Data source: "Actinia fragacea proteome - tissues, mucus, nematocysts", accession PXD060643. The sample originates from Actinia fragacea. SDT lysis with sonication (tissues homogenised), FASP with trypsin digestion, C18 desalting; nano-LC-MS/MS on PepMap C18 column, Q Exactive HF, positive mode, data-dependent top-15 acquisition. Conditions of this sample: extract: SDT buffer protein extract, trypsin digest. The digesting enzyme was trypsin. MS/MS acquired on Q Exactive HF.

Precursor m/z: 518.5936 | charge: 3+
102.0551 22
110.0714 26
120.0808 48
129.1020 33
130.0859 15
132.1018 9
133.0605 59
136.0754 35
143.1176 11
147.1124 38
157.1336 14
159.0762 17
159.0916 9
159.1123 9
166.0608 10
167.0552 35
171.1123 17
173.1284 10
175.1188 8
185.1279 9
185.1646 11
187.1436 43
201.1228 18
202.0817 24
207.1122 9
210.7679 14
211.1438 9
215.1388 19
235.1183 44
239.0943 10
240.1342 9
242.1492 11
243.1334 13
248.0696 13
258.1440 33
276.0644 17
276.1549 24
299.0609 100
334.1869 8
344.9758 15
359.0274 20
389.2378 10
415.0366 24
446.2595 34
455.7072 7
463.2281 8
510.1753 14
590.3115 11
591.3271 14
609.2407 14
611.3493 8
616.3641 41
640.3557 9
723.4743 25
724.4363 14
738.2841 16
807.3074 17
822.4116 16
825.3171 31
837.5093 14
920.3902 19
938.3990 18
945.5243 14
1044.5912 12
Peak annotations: 147.1124 y1+, 276.1549 y2+, 389.2378 y3+, 446.2595 y4+, 616.3641 y6+, 945.5243 y9+, 1044.5912 y10+, 591.3271 y11++, 276.0644 b2+, 510.1753 b4+, 609.2407 b5+, 738.2841 b6+, 825.3171 b7+, 938.3990 b8+, 129.1020 y1-H2O+, 130.0859 y1-NH3+, 258.1440 y2-H2O+, 807.3074 b7-H2O+, 920.3902 b8-H2O+, 248.0696 a2+, 242.1492 AGI internal, 334.1869 PHV internal, 463.2281 PHVE internal, 102.0551 immonium E, 110.0714 immonium H
Possible identities:
- DC(cam)PHVESLVAGIEK (prob. 99%)
Modifications: carbamidomethylation on C2; Molecular formula: C66H108N18O23S; Monoisotopic mass: 1552.7555 Da; Precursor mass error: +2.2 ppm; Bond coverage: 11 of 13; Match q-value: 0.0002; Residues the ladder does not order: D1-C2, V9-A10